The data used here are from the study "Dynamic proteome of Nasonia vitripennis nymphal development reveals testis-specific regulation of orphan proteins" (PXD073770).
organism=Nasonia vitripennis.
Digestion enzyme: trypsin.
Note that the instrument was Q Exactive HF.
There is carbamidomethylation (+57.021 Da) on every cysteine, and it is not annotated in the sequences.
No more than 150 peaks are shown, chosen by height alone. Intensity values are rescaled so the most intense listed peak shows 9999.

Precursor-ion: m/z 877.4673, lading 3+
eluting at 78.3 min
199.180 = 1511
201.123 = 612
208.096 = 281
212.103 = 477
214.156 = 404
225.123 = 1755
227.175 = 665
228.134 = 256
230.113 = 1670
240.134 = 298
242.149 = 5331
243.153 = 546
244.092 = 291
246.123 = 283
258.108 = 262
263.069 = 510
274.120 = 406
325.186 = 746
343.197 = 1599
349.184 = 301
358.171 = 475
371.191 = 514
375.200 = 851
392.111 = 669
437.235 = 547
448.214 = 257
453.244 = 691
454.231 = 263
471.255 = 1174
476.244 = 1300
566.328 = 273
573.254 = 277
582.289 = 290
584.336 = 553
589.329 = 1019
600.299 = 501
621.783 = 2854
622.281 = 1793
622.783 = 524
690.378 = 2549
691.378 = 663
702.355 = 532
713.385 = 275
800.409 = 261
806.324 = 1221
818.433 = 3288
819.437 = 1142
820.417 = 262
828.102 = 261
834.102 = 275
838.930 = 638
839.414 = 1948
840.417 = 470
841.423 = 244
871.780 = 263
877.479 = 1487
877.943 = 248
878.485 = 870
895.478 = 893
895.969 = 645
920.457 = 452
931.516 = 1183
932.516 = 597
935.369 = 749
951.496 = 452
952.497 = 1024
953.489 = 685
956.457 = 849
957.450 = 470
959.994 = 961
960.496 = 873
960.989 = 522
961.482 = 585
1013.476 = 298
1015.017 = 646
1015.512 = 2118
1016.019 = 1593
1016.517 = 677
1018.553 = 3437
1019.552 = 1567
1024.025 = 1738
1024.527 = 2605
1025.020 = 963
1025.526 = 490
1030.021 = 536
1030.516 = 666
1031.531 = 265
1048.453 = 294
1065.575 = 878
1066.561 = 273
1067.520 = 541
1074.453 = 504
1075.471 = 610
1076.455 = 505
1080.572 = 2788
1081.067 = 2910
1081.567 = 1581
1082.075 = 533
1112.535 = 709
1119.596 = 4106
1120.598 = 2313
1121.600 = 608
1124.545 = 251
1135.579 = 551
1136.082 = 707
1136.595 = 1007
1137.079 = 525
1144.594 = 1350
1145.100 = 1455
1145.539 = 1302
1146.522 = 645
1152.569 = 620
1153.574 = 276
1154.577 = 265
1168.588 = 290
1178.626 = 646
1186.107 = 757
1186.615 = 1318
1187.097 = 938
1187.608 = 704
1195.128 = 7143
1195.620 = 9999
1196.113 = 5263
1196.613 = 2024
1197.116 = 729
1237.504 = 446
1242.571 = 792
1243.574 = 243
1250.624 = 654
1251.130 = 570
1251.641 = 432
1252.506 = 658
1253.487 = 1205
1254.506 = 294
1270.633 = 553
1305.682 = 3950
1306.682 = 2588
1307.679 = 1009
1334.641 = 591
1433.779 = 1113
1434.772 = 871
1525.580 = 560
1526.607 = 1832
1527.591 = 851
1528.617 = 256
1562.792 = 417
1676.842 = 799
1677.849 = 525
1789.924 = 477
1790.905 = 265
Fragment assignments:
y3: 375.200
y4: 476.244
y5: 589.329
y6: 690.378
y7: 818.433
y8: 931.516
y9: 1018.553
y10: 1119.596
y11: 1305.682
y12: 1433.779
y13: 1562.792
y14: 1676.842
y14^2: 838.930
y15: 1789.924
y15^2: 895.478
y16^2: 959.994
y17^2: 1024.025
y18^2: 1080.572
y19^2: 1144.594
y20^2: 1195.128
b2: 242.149
b3: 343.197
b4: 471.255
b5: 584.336
y3-NH3: 358.171
y4-NH3^2: 230.113
y16-NH3^2: 951.496
y17-H2O^2: 1015.017
y17-NH3^2: 1015.512
y19-H2O^2: 1135.579
y20-H2O^2: 1186.107
y20-NH3^2: 1186.615
y21-NH3^2: 1250.624
b2-NH3: 225.123
b3-H2O: 325.186
b4-H2O: 453.244
b4-NH3: 454.231
b5-H2O: 566.328
a2: 214.156
SL internal: 201.123
LN internal: 228.134
NE internal: 244.092
QE internal: 258.108
IQE internal: 371.191
b2 13C: 243.153
y6 13C: 691.378
y7 13C: 819.437
y8 13C: 932.516
y16^2 13C: 960.496
y17-NH3^2 13C: 1016.019
y17-NH3^2 13C2: 1016.517
y9 13C: 1019.552
y17^2 13C: 1024.527
y17^2 13C2: 1025.020
y17^2 13C3: 1025.526
y18^2 13C: 1081.067
y18^2 13C2: 1081.567
y18^2 13C3: 1082.075
y10 13C: 1120.598
y10 13C2: 1121.600
y19-H2O^2 13C: 1136.082
y19^2 13C: 1145.100
y20^2 13C: 1195.620
y20^2 13C2: 1196.113
y20^2 13C3: 1196.613
y21-NH3^2 13C: 1251.130
y21-NH3^2 13C2: 1251.641
y11 13C: 1306.682
y11 13C2: 1307.679
y12 13C: 1434.772
y14 13C: 1677.849
Interpretation: IQTQIQELNEKWTSLQTLTAER [99%]
Mods: none
Elemental formula: C114H188N32O39
Calculated monoisotopic mass: 2629.3711 Da
Mass error: +3.4 ppm
Measured neutral mass: 2629.380 Da